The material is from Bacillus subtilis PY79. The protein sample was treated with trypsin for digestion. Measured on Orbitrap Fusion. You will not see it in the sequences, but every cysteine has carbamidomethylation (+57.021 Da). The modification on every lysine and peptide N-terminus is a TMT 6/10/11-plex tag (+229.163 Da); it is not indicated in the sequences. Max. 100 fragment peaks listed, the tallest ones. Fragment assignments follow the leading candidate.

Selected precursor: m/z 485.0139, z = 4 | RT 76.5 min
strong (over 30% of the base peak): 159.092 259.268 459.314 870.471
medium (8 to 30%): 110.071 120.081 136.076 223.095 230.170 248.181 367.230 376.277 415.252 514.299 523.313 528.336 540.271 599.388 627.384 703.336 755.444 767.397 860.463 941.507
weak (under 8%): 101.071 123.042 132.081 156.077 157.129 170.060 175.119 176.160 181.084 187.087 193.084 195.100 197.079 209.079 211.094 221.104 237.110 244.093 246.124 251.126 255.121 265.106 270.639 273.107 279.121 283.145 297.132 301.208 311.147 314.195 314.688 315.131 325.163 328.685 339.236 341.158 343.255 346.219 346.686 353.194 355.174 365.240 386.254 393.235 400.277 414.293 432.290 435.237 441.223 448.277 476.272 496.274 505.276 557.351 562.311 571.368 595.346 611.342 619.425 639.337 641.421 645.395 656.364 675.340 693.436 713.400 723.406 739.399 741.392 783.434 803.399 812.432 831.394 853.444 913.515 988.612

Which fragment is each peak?
m/z 376.277: y1
m/z 523.313: y2
m/z 367.230: b1
m/z 514.299: b2
m/z 627.384: b3
m/z 314.195: b3++
m/z 755.444: b4
m/z 870.471: b5
m/z 941.507: b6
m/z 459.314: y2-CH4SO
m/z 645.395: y3-CH4SO
m/z 346.686: y3-NH3++
m/z 853.444: b5-NH3
m/z 562.311: b8-H2O++
m/z 339.236: a1
m/z 599.388: a3
m/z 913.515: a6
m/z 244.093: internal-QD
m/z 315.131: internal-QDA
m/z 101.071: immonium Q
m/z 110.071: immonium H
m/z 120.081: immonium F
m/z 159.092: immonium W
m/z 230.170: intact tag

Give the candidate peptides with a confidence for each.
HFIQDALSSWM[Oxidation]K (99%)

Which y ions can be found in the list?
y1 and y2.

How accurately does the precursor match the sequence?
The deviation from the calculated m/z of 485.0143 is -0.9 ppm.

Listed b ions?
b1, b2, b3, b4, b5 and b6.

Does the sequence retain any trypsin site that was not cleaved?
None.